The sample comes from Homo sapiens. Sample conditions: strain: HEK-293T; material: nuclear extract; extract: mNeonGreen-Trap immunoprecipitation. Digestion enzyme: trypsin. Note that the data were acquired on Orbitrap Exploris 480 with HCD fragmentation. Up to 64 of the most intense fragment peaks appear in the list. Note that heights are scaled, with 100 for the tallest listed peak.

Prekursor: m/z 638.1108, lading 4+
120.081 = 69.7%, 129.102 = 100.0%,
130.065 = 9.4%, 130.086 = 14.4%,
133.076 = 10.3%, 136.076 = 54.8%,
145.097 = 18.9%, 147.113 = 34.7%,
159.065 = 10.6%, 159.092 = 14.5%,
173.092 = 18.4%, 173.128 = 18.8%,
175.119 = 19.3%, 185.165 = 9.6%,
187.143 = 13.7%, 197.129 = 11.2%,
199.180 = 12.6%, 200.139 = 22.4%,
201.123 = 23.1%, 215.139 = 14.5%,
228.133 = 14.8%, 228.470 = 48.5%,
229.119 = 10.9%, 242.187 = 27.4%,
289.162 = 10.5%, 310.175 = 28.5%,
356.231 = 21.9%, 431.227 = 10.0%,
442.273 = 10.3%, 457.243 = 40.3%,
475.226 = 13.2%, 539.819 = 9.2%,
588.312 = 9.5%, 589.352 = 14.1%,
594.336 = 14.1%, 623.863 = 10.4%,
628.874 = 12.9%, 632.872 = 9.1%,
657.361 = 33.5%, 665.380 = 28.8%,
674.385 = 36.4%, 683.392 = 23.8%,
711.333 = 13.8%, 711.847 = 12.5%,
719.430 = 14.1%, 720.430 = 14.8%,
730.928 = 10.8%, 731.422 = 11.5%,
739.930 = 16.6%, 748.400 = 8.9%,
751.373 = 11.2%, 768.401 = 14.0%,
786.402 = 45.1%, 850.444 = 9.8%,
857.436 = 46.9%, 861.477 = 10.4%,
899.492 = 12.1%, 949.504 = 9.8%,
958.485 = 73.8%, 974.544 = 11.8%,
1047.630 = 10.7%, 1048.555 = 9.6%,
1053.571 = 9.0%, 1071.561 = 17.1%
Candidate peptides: {"LKNPIKAPESVSTIITAESIFYK": 0.99}
Modifications: none | Molecular formula: C118H193N27O35 | Precursor error: -0.4 ppm | Explained intensity: 69% | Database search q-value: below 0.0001 | Source protein: GATA zinc finger domain-containing protein 1 (GATAD1, Q8WUU5) | Residues: 123-145 | Observed mass: 2548.414 Da | Residues whose order the peaks leave open: L1-K2, P4-S10, S19-I20
Identified fragments: 147.113: y1; 310.175: y2; 457.243: y3; 657.361: y5; 786.402: y6; 857.436: y7; 958.485: y8; 1071.561: y9; 242.187: b2; 356.231: b3; 539.819: b10(2+); 589.352: b11(2+); 632.872: b12(2+); 683.392: b13(2+); 739.930: b14(2+); 129.102: y1-H2O; 130.086: y1-NH3; 768.401: y6-H2O; 1053.571: y9-H2O; 623.863: b12-H2O(2+); 674.385: b13-H2O(2+); 730.928: b14-H2O(2+); 731.422: b14-NH3(2+); 145.097: int(TA-CO); 173.092: int(TA); 173.128: int(SI-CO); 187.143: int(TI-CO); 197.129: int(TI-H2O); 200.139: int(KA); 201.123: int(SI); 215.139: int(TI); 120.081: imm F; 136.076: imm Y